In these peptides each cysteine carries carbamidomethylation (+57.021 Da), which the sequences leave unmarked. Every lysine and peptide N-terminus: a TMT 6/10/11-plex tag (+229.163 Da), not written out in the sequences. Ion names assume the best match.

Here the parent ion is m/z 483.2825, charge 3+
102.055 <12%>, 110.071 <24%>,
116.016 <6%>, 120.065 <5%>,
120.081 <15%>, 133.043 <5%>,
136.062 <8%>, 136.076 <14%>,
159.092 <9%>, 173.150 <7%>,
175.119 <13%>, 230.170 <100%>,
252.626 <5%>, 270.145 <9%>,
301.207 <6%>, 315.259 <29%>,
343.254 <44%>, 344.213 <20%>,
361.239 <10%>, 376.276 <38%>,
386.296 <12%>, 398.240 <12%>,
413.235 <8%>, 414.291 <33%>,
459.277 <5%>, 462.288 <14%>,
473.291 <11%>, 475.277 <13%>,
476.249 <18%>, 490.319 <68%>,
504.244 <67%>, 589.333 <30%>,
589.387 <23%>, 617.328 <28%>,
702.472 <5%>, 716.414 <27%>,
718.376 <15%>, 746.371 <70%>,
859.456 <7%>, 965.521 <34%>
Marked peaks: 376.276 = y1, 490.319 = y2, 589.387 = y3, 702.472 = y4, 344.213 = b1, 504.244 = b2, 617.328 = b3, 746.371 = b4, 859.456 = b5, 473.291 = y2-NH3, 476.249 = a2, 589.333 = a3, 718.376 = a4, 102.055 = immonium E, 133.043 = immonium C(cam), 230.170 = tag ion
First choice: NCIEIVNK
Certainty: confident
Formula: C57[13C]8H112N14[15N]2O18S
Theoretical neutral mass: 1446.8270 Da
Intensity explained: 59%
Bond coverage: 7 of 7
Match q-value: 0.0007
Protein's organism: Homo sapiens

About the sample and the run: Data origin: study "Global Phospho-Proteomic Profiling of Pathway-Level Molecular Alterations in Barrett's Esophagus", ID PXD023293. The sample is from Homo sapiens. Sample details: material: esophageal biopsy; multiplexed: Barrett's esophagus, paired adjacent normal and non-Barrett's control biopsies. The proteins underwent trypsin digestion. Mass spectrometer used: Q Exactive HF-X. Charge deconvolution was applied to those fragments whose charge was readable.